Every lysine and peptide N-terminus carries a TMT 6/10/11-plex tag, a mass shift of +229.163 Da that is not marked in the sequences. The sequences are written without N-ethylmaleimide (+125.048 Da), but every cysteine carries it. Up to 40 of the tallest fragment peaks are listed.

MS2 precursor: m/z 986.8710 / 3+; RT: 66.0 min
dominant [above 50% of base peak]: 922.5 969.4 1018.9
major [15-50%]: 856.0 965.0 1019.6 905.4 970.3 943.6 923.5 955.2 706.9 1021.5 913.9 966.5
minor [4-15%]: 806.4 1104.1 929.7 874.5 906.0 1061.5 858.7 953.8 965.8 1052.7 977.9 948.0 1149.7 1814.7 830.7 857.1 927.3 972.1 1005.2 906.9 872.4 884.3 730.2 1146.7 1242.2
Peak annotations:
922.5: y6
1021.5: y7 +V
1149.7: y8 +Q
927.3: y14 2+
1242.2: y18 2+
806.4: b10 2+
856.0: b11 2+ +V
905.4: b12 2+ +V
969.4: b13 2+ +Q
1018.9: b14 2+ +V
1146.7: b17 2+ +PSA
923.5: y6 iso1
Proposed sequence: MDKNASTFEEVVQVPSAYQK, very strong, 99%
Mods: only the fixed ones
Theoretical neutral mass: 2957.5777 Da
Bonds covered: 8 of 19
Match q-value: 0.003
From protein: Src substrate cortactin (Cttn, Q60598)
Protein's organism: Mus musculus
Residues whose order the peaks leave open: M1-D2, K3-S6, T7-E10, P15-A17, Y18-K20

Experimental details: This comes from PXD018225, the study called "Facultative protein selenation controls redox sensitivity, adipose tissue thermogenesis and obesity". Species sampled: Mus musculus. Enzyme: trypsin. MS/MS on LTQ Orbitrap Velos, fragmentation by CID. Expect fragment mass errors of up to 0.5 m/z.